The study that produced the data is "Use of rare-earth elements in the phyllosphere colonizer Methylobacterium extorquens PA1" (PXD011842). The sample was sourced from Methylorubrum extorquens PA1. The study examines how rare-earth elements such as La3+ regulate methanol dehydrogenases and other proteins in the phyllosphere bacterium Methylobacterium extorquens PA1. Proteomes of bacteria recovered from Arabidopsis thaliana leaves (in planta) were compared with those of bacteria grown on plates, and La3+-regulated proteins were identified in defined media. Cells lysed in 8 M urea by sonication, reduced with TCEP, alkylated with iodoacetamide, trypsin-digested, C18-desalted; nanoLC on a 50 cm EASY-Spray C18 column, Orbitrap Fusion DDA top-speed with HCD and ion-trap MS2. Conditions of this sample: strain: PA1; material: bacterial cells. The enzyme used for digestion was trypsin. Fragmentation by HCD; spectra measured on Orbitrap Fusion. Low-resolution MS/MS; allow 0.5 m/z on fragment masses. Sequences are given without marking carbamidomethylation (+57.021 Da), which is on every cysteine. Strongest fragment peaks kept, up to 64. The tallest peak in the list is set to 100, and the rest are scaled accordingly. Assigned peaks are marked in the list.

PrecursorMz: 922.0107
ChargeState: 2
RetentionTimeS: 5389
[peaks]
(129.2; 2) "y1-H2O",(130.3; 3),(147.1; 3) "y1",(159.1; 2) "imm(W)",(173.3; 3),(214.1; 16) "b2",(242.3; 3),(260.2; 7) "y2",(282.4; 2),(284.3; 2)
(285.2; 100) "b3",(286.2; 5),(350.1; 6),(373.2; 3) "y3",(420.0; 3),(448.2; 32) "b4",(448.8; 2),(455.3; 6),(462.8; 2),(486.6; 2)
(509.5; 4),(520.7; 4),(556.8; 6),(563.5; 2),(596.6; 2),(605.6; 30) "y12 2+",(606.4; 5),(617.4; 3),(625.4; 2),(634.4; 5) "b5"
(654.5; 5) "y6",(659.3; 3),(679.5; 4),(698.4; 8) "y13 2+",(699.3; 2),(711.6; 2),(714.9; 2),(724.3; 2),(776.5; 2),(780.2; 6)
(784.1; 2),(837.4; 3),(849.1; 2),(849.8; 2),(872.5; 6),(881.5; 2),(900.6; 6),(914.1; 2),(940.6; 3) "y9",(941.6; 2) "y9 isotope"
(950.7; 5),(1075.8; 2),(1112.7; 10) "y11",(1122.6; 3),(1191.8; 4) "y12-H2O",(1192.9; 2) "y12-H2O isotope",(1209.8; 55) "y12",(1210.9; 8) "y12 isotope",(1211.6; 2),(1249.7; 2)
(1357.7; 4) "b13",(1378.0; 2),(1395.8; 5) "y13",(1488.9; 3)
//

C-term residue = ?
Lysine (K)

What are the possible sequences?
(+43.01)-GLAYWPGDGKTPALILK (90%)

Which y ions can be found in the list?
y1, y2, y3, y6, y9, y11, y12 and y13.